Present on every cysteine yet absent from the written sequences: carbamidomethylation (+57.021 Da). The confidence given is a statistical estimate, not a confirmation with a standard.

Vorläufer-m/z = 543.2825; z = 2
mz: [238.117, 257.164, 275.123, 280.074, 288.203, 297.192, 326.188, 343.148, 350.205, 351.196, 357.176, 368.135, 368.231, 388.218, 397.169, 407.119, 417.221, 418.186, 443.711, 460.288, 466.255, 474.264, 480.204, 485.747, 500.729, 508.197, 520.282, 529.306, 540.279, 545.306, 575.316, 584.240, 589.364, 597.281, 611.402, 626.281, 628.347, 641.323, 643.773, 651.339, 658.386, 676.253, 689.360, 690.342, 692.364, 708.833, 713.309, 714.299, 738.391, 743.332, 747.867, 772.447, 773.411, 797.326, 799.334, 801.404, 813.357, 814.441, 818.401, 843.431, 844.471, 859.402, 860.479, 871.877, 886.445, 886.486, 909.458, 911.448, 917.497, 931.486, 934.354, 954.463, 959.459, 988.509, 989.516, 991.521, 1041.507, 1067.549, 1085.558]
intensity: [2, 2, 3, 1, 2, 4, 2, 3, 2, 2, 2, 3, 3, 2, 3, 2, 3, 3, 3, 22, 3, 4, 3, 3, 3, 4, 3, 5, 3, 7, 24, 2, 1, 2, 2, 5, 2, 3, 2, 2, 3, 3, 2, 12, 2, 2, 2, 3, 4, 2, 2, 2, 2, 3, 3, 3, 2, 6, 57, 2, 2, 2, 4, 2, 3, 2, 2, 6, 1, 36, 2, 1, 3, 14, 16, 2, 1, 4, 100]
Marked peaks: y2 +IR = 288.203 | y4 +AT = 460.288 | y5 +D = 575.316 | y7 +GG = 689.360 | y9 +EL = 931.486 | b7 = 626.281 | b10 +ATI = 911.448 | p = 1085.558 | int(ELGG) = 357.176
Hits:
1. GPELGGDATIR - 80%
2. GPLEGGDATIR - 15%
Two adjacent residues could be the other way round.
Neutral mass: 1084.550 Da

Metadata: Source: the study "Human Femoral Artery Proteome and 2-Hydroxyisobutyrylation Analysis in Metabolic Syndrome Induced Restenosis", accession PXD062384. Sampled organism(s): Homo sapiens. The digest was prepared with trypsin. Spectra from timsTOF Pro. Fragment m/z values are singly charged equivalents where a charge could be assigned, and as recorded otherwise.